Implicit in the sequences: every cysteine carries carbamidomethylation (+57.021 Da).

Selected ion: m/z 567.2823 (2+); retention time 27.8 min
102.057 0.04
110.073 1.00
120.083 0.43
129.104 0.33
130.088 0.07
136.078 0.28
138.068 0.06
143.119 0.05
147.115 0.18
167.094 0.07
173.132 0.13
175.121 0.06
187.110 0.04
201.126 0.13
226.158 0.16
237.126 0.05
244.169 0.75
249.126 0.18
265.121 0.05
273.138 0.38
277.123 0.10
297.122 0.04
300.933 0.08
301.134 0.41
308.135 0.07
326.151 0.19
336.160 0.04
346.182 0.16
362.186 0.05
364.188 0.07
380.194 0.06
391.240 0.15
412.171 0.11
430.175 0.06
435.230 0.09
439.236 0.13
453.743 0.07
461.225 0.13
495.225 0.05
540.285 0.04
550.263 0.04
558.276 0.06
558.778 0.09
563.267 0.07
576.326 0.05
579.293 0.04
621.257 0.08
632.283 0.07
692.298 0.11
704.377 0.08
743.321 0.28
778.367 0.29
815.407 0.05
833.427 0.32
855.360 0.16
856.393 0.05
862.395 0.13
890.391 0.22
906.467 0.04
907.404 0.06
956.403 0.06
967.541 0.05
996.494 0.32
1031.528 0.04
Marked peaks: 102.057 E immonium, 110.073 H immonium, 120.083 F immonium, 129.104 y1-H2O, 130.088 y1-NH3, 136.078 Y immonium, 147.115 y1, 226.158 y2-H2O, 244.169 y2, 273.138 a2, 301.134 b2, 308.135 b5++, 391.240 y3, 412.171 b3-H2O, 430.175 b3, 558.276 precursor-H2O++, 576.326 y5, 704.377 y6, 743.321 b6, 833.427 y7, 862.395 a7, 890.391 b7, 996.494 y8
Assignment: HYEQGQFPK
Estimated confidence: 0.99
Modifications: none; Calculated monoisotopic mass: 1132.5302 Da; Mass error: +17.5 ppm; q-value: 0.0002; Observed mass: 1132.550 Da; Order taken from the database: none

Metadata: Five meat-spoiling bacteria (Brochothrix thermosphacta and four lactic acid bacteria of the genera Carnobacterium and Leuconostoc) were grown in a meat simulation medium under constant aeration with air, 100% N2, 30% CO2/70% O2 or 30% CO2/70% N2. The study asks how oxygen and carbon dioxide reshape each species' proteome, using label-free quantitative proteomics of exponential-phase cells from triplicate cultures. The sample: material: bacterial cells; medium: meat simulation medium; time: exponential growth phase. The protein sample was treated with trypsin for digestion. Instrument: Q Exactive HF-X; fragmentation: HCD.